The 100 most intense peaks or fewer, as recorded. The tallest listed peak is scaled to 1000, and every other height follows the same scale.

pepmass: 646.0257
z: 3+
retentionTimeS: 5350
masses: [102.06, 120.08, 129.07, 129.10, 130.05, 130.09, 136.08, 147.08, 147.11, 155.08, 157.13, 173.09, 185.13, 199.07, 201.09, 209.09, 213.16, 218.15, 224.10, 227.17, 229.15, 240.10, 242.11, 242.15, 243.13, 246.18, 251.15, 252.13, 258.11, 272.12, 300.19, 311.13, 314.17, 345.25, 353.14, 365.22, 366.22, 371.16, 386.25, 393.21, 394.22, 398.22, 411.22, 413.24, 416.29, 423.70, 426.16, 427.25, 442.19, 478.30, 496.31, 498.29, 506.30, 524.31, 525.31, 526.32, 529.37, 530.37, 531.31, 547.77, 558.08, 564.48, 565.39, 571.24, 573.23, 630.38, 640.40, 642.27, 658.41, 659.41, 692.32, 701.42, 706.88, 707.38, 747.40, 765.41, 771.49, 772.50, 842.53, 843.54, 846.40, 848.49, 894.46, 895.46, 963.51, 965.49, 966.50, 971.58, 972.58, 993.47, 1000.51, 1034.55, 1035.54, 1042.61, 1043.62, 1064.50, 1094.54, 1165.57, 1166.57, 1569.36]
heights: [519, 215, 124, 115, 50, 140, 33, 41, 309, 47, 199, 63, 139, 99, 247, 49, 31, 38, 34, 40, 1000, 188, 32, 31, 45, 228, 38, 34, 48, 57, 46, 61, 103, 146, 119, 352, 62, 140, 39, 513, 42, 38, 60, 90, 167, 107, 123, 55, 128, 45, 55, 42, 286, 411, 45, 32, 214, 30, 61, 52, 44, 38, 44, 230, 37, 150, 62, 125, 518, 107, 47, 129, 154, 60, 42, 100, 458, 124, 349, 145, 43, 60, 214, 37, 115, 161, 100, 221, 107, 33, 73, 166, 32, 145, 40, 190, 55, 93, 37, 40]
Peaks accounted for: 229.15 is y2-17, 102.06 is a1, 658.41 is y6, 393.21 is b4-18, 771.49 is y7, 524.31 is b5, 842.53 is y8, 147.11 is y1, 506.30 is b5-18, 201.09 is internal EA, 571.24 is internal PGSEAE, 246.18 is y2, 971.58 is y9, 529.37 is y5, 894.46 is b9, 157.13 is internal AL-28, 416.29 is y4, 965.49 is b10, 706.88 is y14^2+, 345.25 is y3, 843.54 is y8 isotope, 1042.61 is y10, 130.09 is y1-17, 371.16 is internal PGSE, 185.13 is internal AL, 442.19 is internal PGSEA, 772.50 is y7 isotope, 129.10 is y1-18, 659.41 is y6 isotope, 972.58 is y9 isotope, 314.17 is internal EAI, 966.50 is b10 isotope, 765.41 is b8, 1165.57 is b12, 413.24 is internal ELAV, 173.09 is internal EA-28, 640.40 is y6-18, 411.22 is b4, 707.38 is y14^2+ isotope, 272.12 is internal AEA, 427.25 is internal AIEL, 1094.54 is b11, 496.31 is a5, 209.09 is b2-18, 155.08 is internal PG, 243.13 is internal IE, 525.31 is b5 isotope, 747.40 is b8-18, 394.22 is b4-18 isotope, 1043.62 is y10 isotope, 227.17 is internal LL, 386.25 is y7^2+, 895.46 is b9 isotope, 1166.57 is b12 isotope, 224.10 is internal PGS-18, 526.32 is b5 2nd isotope, 242.11 is internal PGS, 530.37 is y5 isotope
Best hit: EPALLPGSEAEAIELAVVK (firm, 99%)
PTMs: none; Elemental formula: C87H146N20O29; Mass error: -0.6 ppm; Share of listed intensity explained: 73%; Backbone bonds with an ion: 13 of 18; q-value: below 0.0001; Precursor neutral mass: 1935.055 Da; Order taken from the database: E1-L4, P6-S8

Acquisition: The material is from Mus musculus. Conditions of this sample: material: brain lysate; extract: RNA pulldown eluate (biotin elution). Enzyme used for proteolysis: trypsin. MS/MS acquired on Q Exactive HF.